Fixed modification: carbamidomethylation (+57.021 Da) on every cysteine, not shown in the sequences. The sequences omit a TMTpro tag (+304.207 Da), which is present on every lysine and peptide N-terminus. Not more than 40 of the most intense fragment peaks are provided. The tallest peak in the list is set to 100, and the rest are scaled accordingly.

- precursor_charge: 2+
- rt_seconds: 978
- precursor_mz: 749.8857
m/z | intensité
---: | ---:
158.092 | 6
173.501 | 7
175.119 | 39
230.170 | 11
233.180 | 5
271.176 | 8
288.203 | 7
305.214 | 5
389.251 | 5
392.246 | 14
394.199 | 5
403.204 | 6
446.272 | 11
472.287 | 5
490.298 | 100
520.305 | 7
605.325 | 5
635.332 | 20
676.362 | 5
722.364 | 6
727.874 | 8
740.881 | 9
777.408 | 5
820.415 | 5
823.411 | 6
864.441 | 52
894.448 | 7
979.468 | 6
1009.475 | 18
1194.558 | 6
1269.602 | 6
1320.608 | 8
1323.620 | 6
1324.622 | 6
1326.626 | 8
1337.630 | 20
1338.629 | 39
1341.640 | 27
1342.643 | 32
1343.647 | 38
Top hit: SQDSTADTTLR
Certainty: 0.99
Other contenders: nothing close
Intensity explained: 57%; Backbone bonds with an ion: 10 of 10; Observed mass: 1497.757 Da
Fragment matches: 158.092 (y1-NH3); 175.119 (y1); 271.176 (y2-NH3); 288.203 (y2); 305.214 (intact tag); 389.251 (y3); 392.246 (b1); 472.287 (y4-H2O); 490.298 (y4); 520.305 (b2); 605.325 (y5); 635.332 (b3); 676.362 (y6); 722.364 (b4); 740.881 (precursor-H2O 2+); 777.408 (y7); 823.411 (b5); 864.441 (y8); 894.448 (b6); 979.468 (y9); 1009.475 (b7)

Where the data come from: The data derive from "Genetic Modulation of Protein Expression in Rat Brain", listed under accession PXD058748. Sampled organism(s): Rattus norvegicus. Recorded for this sample: material: whole brain. The protease used was trypsin. The peptide ions were fragmented by HCD; the mass spectrometer was Orbitrap Fusion.